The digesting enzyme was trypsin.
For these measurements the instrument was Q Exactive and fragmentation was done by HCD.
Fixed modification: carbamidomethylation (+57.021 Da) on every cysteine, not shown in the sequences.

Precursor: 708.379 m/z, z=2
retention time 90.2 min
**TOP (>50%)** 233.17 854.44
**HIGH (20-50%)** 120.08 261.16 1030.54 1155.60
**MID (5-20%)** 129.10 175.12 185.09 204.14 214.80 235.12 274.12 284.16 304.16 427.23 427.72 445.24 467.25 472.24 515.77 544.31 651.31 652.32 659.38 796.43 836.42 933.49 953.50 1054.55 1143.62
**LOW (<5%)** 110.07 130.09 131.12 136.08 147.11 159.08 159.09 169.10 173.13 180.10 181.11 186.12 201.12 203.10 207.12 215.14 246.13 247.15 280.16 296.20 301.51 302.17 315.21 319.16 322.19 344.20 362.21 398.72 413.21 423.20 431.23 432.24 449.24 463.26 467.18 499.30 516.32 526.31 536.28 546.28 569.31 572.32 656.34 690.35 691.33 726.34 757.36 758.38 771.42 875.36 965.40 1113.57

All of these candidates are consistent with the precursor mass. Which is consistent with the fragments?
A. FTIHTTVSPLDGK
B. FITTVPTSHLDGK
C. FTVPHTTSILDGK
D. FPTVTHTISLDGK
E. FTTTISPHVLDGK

B fits best. The b and y ion matches total 6 for A, 15 for B, 5 for C, 7 for D and 4 for E.

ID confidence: 99%
Fragment assignments: 147.11 (y1), 204.14 (y2), 319.16 (y3), 432.24 (y4), 569.31 (y5), 656.34 (y6), 854.44 (y8), 427.72 (y8^2), 953.50 (y9), 1054.55 (y10), 1155.60 (y11), 261.16 (b2), 362.21 (b3), 463.26 (b4), 659.38 (b6), 129.10 (y1-18), 130.09 (y1-17), 186.12 (y2-18), 836.42 (y8-18), 344.20 (b3-18), 445.24 (b4-18), 544.31 (b5-18), 233.17 (a2), 173.13 (int TV-28), 185.09 (int TT-18), 201.12 (int TV), 203.10 (int TT), 215.14 (int IT), 284.16 (int TTV-18), 302.17 (int TTV), 423.20 (int PTSH), 536.28 (int PTSHL), 651.31 (int PTSHLD), 110.07 (imm H), 120.08 (imm F)